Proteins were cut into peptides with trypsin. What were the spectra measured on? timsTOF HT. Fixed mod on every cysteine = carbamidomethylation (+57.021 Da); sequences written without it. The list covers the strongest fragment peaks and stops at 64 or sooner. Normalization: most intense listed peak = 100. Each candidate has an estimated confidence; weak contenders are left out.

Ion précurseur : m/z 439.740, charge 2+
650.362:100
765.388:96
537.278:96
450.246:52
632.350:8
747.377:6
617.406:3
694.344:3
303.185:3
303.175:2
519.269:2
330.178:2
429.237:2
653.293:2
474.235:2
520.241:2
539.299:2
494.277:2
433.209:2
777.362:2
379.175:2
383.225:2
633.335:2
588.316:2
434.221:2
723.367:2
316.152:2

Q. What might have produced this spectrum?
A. LDLSFGAR
Match confidence: very strong, 99%

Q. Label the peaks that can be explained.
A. 303.175 = y3, 316.152 = internal DLS, 429.237 = b4, 450.246 = y4, 519.269 = y5-H2O, 537.278 = y5, 632.350 = y6-H2O, 650.362 = y6, 747.377 = y7-H2O, 765.388 = y7